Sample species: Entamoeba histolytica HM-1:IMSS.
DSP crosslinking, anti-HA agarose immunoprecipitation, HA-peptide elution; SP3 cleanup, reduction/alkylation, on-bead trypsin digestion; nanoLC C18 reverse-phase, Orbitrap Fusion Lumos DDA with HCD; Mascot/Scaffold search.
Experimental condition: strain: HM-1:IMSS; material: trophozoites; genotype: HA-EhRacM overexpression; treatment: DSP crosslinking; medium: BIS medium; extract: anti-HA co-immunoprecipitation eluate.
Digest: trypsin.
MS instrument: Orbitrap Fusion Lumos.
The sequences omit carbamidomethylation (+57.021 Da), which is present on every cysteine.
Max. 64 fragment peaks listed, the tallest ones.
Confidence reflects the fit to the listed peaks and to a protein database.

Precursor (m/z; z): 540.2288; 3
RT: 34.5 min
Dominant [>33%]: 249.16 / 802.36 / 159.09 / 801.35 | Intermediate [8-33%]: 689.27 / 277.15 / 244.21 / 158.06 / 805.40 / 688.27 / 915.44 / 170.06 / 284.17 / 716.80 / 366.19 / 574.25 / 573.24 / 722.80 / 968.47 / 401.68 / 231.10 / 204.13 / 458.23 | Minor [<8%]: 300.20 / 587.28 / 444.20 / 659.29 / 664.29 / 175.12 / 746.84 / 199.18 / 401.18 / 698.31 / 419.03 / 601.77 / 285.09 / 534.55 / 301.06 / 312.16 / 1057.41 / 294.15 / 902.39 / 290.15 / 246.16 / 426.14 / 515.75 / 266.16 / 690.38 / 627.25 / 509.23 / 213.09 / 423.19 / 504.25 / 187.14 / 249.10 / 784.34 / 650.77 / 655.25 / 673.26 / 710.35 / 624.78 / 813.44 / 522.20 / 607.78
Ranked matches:
#1 WDDGDKTHCNWGK (confidence 0.99)
Mods: only the fixed ones
Elemental formula: C69H95N21O23S
Monoisotopic mass: 1617.6630 Da
Mass error: +0.9 ppm
Intensity explained: 20%
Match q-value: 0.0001
Order not fixed by the main ion series: G4-D5, N10-W11, G12-K13
Annotation: [(159.09, "Imm-W"), (801.35, "y6"), (716.80, "y12 2+"), (204.13, "y2"), (659.29, "y11 2+"), (664.29, "y5"), (401.18, "y6 2+"), (601.77, "y10 2+"), (534.55, "precursor-NH3 3+"), (902.39, "y7"), (515.75, "y8 2+"), (504.25, "y4"), (650.77, "y11-NH3 2+")]